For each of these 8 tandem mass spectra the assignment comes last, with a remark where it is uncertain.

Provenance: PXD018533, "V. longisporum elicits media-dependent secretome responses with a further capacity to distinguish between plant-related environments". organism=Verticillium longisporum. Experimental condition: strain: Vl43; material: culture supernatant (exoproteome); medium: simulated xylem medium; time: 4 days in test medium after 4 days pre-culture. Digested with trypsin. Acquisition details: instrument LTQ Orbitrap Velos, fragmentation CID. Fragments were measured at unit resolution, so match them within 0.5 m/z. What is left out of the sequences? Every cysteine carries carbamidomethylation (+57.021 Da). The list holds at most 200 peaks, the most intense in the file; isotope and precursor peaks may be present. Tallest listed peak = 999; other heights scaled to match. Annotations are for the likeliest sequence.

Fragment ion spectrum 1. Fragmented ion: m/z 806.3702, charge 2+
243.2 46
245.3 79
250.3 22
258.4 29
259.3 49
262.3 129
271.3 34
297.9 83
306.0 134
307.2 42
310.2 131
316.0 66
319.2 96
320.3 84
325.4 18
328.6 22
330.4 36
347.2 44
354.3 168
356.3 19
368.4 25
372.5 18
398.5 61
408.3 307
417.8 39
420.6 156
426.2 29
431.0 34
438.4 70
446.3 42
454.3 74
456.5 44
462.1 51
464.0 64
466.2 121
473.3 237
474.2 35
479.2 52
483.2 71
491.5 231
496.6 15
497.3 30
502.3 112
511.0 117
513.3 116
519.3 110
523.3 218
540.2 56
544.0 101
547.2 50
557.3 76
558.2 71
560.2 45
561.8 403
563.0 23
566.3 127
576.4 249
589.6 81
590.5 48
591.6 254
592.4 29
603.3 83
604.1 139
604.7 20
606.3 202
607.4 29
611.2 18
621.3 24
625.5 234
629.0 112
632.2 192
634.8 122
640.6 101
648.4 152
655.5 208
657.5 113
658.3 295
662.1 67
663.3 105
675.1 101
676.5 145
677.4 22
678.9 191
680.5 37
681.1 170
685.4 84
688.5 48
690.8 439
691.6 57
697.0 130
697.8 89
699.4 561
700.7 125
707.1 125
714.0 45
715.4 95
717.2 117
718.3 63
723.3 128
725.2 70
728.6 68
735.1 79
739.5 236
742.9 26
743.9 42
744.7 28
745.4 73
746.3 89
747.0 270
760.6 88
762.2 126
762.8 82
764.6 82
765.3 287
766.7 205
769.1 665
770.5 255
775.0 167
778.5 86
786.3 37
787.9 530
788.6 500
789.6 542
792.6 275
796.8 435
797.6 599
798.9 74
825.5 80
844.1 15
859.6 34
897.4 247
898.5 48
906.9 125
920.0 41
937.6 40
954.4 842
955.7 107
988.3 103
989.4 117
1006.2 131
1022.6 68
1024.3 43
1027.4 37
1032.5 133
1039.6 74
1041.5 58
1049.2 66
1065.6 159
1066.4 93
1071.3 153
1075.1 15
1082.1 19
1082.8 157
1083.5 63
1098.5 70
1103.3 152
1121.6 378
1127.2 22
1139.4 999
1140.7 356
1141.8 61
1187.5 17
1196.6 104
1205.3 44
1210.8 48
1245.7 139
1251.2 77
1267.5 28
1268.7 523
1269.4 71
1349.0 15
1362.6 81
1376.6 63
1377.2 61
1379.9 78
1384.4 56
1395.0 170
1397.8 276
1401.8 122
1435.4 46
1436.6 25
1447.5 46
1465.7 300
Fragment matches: 1139.4 (y10); 954.4 (y8); 769.1 (y6); 797.6 (p-H2O^2+); 699.4 (y12^2+); 1268.7 (y11); 1121.6 (b10); 1465.7 (b13); 658.3 (b6); 1397.8 (y12); 897.4 (y7); 473.3 (b4); 491.5 (y4); 606.3 (y5); 634.8 (y11^2+); 989.4 (b9-NH3); 513.3 (b5-NH3); 502.3 (a5); 715.4 (b7); 825.5 (b8-H2O); 1376.6 (b12-H2O); 898.5 (y7 13C); 607.4 (y5 13C)
Best candidate: TLEQ[+0.9840]GQGQYDCLAK [85%]; or TLEQGQ[+0.9840]GQYDCLAK [10%]

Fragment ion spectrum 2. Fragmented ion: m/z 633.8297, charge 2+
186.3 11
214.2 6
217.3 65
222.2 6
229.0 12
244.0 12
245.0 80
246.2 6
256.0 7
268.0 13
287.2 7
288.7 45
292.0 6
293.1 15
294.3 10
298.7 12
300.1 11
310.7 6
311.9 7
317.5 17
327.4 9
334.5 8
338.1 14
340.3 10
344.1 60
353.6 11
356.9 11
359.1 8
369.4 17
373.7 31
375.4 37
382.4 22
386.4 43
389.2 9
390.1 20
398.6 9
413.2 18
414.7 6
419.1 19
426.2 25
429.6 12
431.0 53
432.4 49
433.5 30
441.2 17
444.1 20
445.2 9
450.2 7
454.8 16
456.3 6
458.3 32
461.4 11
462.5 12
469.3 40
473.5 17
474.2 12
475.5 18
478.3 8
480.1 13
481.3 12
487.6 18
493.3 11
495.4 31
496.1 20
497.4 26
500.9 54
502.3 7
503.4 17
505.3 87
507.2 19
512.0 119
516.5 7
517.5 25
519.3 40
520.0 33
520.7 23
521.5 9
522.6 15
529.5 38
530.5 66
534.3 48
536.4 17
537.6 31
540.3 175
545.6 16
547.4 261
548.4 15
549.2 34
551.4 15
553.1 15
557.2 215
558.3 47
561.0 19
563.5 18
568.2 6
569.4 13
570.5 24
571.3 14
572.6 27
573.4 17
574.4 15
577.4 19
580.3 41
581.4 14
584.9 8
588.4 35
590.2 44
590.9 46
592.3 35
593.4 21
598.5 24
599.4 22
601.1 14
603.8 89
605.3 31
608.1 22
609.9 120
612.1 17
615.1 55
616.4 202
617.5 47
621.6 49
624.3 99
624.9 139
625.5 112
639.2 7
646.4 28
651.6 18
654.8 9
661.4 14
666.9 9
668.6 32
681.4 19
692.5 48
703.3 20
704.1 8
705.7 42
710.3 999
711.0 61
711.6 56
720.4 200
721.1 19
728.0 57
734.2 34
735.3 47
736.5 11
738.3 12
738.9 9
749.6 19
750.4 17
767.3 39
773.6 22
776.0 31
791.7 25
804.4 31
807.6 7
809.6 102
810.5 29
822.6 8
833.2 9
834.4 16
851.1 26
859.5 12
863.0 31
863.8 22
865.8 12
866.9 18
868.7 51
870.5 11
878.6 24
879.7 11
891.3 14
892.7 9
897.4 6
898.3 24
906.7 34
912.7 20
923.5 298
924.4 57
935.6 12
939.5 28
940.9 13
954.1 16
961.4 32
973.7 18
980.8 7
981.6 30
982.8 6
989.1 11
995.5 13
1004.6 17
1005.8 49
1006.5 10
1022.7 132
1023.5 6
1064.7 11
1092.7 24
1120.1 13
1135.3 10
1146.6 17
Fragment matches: 710.3 (y6); 923.5 (y8); 547.4 (y5); 557.2 (b5); 720.4 (b6); 540.3 (b5-NH3); 624.9 (p-H2O^2+); 1022.7 (y9); 512.0 (y9^2+); 809.6 (y7); 217.3 (a2); 344.1 (b3); 924.4 (y8 13C); 432.4 (y4); 558.3 (b5 13C); 375.4 (y3); 458.3 (b4); 810.5 (y7 13C); 1092.7 (b10); 548.4 (y5 13C); 1023.5 (y9 13C)
Best candidate: MLVNVYN[+0.9840]GSLR [98%]

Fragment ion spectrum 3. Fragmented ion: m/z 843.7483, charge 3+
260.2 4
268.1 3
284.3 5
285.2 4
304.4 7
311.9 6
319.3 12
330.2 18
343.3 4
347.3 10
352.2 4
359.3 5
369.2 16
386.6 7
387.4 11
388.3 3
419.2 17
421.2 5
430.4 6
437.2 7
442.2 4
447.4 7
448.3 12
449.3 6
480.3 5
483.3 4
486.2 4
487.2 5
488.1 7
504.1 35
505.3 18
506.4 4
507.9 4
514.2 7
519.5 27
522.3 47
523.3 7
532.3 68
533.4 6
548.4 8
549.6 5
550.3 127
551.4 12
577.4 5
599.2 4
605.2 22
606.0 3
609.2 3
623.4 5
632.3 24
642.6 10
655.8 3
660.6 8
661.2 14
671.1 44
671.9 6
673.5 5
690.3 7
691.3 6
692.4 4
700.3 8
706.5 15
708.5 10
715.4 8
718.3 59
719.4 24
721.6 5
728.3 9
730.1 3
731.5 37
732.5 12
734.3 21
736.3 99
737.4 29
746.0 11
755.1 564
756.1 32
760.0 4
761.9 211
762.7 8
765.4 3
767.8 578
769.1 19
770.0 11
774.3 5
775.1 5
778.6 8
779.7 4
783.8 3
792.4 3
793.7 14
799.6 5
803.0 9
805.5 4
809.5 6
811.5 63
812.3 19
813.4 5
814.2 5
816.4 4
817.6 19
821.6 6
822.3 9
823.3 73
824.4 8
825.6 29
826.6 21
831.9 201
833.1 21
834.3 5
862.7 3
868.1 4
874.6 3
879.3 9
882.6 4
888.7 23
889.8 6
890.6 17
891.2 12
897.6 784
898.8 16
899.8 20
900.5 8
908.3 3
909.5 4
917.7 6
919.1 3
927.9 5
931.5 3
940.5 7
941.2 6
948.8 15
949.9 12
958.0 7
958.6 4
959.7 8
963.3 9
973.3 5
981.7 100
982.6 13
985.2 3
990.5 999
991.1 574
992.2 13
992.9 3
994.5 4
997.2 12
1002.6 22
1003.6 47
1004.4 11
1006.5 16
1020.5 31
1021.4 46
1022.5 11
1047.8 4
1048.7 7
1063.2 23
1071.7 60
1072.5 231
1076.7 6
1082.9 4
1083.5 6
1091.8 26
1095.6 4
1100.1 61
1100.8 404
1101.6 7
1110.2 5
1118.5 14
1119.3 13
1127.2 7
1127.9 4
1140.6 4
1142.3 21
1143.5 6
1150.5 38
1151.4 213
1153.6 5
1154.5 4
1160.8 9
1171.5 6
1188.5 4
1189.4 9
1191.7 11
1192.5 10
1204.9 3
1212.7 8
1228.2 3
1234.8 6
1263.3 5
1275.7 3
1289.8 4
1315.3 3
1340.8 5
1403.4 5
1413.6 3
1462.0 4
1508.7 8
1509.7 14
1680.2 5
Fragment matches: 990.5 (y18^2+); 897.6 (y17^2+); 767.8 (y21^3+); 755.1 (y14^2+); 1100.8 (y20^2+); 1072.5 (y19^2+); 1151.4 (y21^2+); 761.9 (y21-H2O^3+); 831.9 (y16-NH3^2+); 550.3 (b5); 981.7 (y18-H2O^2+); 736.3 (b6); 823.3 (a7); 532.3 (b5-H2O); 811.5 (y15^2+); 522.3 (a5); 1021.4 (b9); 671.1 (y12^2+); 731.5 (y6); 737.4 (b6 13C); 632.3 (y5); 734.3 (y20^3+); 899.8 (b17^2+); 551.4 (b5 13C); 732.5 (y6 13C); 1022.5 (b9 13C); 533.4 (b5-H2O 13C)
Best candidate: DLTGYWN[+0.9840]GLPAGSTHNIVINEEK [80%]; or DLTGYWNGLPAGSTHN[+0.9840]IVINEEK [10%]

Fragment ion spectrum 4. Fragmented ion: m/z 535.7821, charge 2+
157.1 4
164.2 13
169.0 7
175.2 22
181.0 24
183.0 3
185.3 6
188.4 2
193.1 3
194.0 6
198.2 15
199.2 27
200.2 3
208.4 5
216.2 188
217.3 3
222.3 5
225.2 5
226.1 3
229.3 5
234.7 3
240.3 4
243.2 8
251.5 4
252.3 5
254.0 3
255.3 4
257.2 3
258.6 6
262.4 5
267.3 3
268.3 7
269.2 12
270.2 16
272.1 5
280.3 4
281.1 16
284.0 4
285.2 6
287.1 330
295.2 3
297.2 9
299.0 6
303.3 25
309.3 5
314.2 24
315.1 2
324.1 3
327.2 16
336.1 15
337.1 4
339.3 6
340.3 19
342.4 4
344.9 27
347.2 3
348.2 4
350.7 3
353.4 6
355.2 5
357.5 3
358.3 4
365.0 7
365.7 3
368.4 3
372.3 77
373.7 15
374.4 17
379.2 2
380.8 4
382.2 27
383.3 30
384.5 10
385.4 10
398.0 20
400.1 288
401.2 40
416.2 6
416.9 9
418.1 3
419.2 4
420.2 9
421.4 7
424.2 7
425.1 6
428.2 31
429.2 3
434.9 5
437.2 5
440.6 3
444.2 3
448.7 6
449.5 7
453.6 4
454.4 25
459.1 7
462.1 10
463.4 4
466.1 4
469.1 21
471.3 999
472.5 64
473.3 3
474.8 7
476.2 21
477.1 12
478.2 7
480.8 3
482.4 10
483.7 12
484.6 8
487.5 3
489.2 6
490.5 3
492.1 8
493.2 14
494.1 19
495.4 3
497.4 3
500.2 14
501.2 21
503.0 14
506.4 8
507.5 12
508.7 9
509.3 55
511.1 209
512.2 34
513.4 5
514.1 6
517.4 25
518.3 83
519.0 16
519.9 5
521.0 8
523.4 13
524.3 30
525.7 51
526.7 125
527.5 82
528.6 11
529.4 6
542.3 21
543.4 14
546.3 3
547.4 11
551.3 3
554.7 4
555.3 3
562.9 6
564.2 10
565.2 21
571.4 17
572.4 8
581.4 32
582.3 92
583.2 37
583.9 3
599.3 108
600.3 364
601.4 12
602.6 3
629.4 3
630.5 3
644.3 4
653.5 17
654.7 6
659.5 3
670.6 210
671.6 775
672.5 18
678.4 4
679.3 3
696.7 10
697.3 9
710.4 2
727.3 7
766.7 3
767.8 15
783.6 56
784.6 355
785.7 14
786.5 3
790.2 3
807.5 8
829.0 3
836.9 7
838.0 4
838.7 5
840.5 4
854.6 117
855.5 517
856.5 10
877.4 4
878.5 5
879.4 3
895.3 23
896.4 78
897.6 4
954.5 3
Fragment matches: 471.3 (y4); 671.6 (y6); 855.5 (y8); 600.3 (b6); 784.6 (y7); 287.1 (b3); 400.1 (b4); 216.2 (b2); 526.7 (p-H2O^2+); 582.3 (b6-H2O); 896.4 (b9); 372.3 (a4); 472.5 (y4 13C); 401.2 (b4 13C); 383.3 (b4-NH3); 199.2 (b2-NH3); 382.2 (b4-H2O); 303.3 (y2); 454.4 (y4-NH3); 175.2 (y1); 542.3 (y5); 672.5 (y6 13C); 785.7 (y7 13C); 601.4 (b6 13C); 384.5 (b4-NH3 13C); 856.5 (y8 13C)
Best candidate: SQALQ[+0.9840]APAQR [99%]

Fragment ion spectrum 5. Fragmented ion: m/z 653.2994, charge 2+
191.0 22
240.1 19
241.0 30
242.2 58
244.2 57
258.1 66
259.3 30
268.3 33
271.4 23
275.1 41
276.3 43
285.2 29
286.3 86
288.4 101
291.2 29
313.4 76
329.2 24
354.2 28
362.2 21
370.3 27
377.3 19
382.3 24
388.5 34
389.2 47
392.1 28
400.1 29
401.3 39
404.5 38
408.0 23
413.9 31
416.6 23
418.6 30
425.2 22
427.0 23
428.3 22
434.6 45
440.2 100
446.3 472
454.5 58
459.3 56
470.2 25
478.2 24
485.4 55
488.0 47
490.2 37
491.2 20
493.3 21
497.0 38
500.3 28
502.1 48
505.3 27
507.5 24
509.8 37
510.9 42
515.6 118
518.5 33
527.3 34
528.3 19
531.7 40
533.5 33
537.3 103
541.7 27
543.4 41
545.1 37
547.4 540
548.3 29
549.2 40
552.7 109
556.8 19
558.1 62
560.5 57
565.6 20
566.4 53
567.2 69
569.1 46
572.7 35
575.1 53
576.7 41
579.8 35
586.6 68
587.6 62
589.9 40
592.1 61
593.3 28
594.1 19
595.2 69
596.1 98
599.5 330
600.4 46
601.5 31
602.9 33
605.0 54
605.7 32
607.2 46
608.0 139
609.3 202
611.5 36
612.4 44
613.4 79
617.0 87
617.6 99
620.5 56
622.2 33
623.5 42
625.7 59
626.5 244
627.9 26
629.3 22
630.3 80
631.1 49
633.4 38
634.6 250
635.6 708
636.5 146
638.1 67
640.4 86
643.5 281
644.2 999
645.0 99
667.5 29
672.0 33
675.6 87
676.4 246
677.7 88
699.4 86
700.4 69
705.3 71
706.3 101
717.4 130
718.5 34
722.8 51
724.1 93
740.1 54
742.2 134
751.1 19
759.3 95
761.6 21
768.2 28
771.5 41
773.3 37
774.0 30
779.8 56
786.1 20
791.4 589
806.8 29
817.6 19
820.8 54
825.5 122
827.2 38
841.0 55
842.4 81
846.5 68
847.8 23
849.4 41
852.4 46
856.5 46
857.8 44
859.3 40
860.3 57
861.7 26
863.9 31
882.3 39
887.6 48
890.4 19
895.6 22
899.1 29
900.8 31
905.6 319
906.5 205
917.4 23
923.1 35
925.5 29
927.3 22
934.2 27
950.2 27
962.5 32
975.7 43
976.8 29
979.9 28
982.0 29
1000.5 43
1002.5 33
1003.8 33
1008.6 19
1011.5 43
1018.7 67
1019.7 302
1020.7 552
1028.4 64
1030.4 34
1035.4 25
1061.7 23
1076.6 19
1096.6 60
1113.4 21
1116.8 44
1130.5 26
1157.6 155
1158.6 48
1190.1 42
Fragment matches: 644.2 (p-H2O^2+); 791.4 (y7); 1020.7 (y9); 547.4 (y5); 446.3 (y4); 676.4 (y6); 906.5 (y8); 288.4 (y2); 596.1 (y11^2+); 759.3 (b7); 286.3 (b3); 842.4 (b8-H2O); 630.3 (b6); 860.3 (b8); 1000.5 (b10-H2O); 1002.5 (y9-H2O); 548.3 (y5 13C); 917.4 (b9)
Best candidate: DGLNN[+0.9840]DETGTLR [50%]; or DGLN[+0.9840]NDETGTLR [50%]

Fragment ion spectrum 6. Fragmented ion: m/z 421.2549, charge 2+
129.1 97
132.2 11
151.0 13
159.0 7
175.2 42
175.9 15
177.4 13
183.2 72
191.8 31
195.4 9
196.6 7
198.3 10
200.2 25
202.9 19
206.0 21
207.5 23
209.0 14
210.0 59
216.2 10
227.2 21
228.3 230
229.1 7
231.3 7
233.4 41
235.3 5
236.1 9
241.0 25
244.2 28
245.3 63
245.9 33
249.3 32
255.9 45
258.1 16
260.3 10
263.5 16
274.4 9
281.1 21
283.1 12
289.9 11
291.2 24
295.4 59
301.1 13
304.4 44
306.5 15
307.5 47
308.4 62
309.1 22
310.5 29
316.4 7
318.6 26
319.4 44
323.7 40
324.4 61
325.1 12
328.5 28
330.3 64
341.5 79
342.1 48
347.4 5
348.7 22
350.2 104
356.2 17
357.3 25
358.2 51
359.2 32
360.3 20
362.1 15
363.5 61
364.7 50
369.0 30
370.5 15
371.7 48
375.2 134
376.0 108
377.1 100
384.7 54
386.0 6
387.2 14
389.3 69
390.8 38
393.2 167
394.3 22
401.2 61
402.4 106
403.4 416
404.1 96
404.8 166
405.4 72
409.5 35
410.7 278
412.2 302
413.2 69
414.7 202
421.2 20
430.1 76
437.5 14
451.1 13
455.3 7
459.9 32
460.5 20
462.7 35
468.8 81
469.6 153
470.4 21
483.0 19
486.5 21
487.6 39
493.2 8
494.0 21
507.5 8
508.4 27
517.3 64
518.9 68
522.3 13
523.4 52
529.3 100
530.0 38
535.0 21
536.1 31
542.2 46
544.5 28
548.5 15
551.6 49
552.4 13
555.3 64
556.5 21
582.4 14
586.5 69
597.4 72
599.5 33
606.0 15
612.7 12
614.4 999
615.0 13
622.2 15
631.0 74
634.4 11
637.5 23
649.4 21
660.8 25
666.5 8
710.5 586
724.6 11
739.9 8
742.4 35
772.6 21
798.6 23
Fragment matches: 614.4 (y5); 710.5 (b6); 412.2 (p-H2O^2+); 228.3 (b2); 597.4 (b5); 245.3 (y2); 200.2 (a2)
Best candidate: VKPE[+14.0157]EIL [85%]; or VKPEE[+14.0157]IL [5%]

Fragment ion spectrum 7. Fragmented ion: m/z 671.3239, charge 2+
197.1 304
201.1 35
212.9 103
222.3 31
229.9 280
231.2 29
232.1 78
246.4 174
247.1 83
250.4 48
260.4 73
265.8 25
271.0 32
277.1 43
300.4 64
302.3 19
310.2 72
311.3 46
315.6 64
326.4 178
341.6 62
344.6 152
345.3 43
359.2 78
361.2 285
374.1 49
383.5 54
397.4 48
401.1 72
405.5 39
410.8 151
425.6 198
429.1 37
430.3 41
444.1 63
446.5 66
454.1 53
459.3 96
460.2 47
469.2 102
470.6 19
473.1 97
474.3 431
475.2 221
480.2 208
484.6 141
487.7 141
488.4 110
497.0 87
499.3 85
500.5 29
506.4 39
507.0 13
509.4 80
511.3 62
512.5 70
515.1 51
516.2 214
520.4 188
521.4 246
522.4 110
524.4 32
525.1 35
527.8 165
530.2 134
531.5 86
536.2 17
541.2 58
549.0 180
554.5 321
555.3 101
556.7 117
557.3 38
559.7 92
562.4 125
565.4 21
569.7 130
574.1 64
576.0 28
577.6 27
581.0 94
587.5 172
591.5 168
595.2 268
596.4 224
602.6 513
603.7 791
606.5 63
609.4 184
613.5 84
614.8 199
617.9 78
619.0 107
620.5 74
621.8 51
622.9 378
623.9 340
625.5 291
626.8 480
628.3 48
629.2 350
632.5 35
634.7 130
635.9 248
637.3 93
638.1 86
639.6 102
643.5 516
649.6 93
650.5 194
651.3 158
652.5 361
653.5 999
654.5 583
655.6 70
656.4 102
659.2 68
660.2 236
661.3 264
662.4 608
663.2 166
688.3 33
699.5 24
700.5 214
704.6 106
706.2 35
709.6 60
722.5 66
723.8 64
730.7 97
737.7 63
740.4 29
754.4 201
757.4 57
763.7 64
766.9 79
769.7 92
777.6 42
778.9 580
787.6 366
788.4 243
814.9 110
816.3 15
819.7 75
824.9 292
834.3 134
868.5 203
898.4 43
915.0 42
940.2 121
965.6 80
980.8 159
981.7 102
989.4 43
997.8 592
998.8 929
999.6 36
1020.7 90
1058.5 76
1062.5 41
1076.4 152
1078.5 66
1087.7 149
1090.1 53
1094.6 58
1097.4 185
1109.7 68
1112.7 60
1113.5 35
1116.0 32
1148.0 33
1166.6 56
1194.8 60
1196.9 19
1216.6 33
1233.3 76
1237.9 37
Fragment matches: 662.4 (p-H2O^2+); 997.8 (y9); 602.6 (y5); 474.3 (y4); 787.6 (y7); 361.2 (y3); 868.5 (b8); 722.5 (b7-H2O); 1112.7 (y10); 345.3 (b3); 1113.5 (y10 13C); 740.4 (b7)
Best candidate: DNN[+0.9840]PINAQIEGR [80%]; or DN[+0.9840]NPINAQIEGR [10%]

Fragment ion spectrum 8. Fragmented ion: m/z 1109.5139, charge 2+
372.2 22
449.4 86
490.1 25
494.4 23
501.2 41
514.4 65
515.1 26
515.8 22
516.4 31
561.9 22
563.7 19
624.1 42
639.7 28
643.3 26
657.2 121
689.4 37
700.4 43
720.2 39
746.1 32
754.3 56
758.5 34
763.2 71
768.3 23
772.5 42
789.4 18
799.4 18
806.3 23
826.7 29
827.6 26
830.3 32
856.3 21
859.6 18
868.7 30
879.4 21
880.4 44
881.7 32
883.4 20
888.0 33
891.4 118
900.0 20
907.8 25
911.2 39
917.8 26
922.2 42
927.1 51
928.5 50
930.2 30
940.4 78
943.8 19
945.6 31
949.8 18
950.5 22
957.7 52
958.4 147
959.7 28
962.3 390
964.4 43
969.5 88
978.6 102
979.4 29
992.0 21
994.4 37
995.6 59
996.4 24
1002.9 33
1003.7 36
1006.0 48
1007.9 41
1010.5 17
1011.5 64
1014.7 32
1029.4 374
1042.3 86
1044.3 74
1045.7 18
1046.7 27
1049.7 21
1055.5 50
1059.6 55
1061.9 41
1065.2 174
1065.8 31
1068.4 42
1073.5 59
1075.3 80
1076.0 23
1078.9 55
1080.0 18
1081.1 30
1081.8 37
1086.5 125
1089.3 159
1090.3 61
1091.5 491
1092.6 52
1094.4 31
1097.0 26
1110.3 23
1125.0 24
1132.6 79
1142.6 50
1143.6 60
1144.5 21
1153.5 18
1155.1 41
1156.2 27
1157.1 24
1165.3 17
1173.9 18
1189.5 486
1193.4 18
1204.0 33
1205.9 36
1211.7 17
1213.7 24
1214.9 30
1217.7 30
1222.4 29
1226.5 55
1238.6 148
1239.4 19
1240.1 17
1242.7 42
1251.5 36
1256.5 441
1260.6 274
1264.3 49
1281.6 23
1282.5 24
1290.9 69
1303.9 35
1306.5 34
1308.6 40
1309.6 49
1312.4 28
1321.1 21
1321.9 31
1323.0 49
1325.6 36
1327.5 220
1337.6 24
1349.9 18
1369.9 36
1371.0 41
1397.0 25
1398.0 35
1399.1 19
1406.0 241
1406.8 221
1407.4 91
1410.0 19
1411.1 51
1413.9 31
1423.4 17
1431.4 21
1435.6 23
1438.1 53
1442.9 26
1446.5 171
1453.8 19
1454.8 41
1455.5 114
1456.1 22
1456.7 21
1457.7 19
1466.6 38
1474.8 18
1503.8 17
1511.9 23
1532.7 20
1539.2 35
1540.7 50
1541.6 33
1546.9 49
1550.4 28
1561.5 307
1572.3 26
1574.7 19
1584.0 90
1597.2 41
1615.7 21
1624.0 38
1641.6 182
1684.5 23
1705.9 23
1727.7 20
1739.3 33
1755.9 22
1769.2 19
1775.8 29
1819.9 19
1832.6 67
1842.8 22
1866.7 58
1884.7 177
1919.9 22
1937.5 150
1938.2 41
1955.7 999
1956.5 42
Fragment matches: 1955.7 (b18); 1189.5 (y11); 1256.5 (b12); 962.3 (y8); 1029.4 (b9); 1561.5 (y14); 1260.6 (y12); 1327.5 (b13); 1641.6 (b15); 1884.7 (b17); 1446.5 (y13); 1238.6 (b12-H2O); 958.4 (b8); 1086.5 (b10); 657.2 (b6); 891.4 (y7); 1455.5 (b14); 1075.3 (y9); 763.2 (y6); 1866.7 (b17-H2O); 1068.4 (b10-H2O)
Best candidate: EQQGTIDWAGGLAQWDQAPF [99%]